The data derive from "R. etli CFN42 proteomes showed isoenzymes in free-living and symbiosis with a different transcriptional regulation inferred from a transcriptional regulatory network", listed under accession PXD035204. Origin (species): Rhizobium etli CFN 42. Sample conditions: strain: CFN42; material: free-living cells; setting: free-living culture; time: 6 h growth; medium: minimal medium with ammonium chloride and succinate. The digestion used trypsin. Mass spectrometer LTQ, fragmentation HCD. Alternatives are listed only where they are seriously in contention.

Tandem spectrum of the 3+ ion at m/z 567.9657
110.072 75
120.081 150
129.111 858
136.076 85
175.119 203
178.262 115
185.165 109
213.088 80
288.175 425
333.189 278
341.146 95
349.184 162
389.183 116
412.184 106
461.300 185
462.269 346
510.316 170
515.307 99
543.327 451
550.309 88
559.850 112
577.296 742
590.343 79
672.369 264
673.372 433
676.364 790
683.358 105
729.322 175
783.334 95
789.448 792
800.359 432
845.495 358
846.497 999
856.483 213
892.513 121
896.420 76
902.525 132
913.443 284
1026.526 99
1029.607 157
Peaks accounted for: 175.119: y1 +R, 349.184: y3 +SS, 462.269: y4 +L, 577.296: y5 +D, 676.364: y6 +V, 789.448: y7 +L, 902.525: y8 +I, 389.183: b4, 729.322: b7 +PDQ, 800.359: b8 +A, 913.443: b9 +I, 1026.526: b10 +L, 783.334: b8-NH3, 896.420: b9-NH3, 213.088: int. PD, 341.146: int. PDQ, 412.184: int. APDQ, 136.076: imm(Y)
Proposed sequence: GPYAPDQAILVDLSSR, 0.99
PTMs: none; Formula: C75H120N20O25; Theoretical neutral mass: 1700.8733 Da; Matched intensity: 45%; Bonds covered: 9 of 15; Protein match: Ferrodoxin oxidase protein (fixGf, Q2JYE4); Order taken from the database: G1-A4, P5-Q7